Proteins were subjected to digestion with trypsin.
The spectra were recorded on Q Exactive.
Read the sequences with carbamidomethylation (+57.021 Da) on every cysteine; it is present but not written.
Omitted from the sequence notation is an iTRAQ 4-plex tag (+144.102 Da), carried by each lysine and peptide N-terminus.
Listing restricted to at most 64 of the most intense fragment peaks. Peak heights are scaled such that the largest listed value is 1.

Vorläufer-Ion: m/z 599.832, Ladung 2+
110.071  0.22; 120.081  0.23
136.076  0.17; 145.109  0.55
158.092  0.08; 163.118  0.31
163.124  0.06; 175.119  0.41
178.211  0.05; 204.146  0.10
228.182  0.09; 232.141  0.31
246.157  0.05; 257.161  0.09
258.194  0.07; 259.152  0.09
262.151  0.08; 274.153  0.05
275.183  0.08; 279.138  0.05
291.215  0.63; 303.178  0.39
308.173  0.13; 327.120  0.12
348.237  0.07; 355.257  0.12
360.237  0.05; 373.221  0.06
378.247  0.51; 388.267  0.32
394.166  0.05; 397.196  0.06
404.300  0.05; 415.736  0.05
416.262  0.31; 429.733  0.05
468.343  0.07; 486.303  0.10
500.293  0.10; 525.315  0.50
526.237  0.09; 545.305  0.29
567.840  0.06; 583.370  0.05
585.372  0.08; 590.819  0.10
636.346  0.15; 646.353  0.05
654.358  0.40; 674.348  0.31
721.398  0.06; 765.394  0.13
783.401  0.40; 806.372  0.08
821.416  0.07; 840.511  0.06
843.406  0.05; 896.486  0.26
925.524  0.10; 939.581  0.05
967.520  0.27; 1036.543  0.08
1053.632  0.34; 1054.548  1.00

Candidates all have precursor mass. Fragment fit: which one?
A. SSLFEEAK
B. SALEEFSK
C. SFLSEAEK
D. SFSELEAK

Answer B: SALEEFSK.

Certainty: 0.99
Fragment assignments: 120.08 [immonium F], 145.11 [intact tag], 204.15 [a1], 232.14 [b1], 275.18 [a2], 291.22 [y1], 303.18 [b2], 360.24 [y2-H2O], 378.25 [y2], 388.27 [a3], 416.26 [b3], 525.32 [y3], 545.31 [b4], 636.35 [y4-H2O], 646.35 [a5], 654.36 [y4], 674.35 [b5], 765.39 [y5-H2O], 783.40 [y5], 821.42 [b6], 896.49 [y6], 967.52 [y7]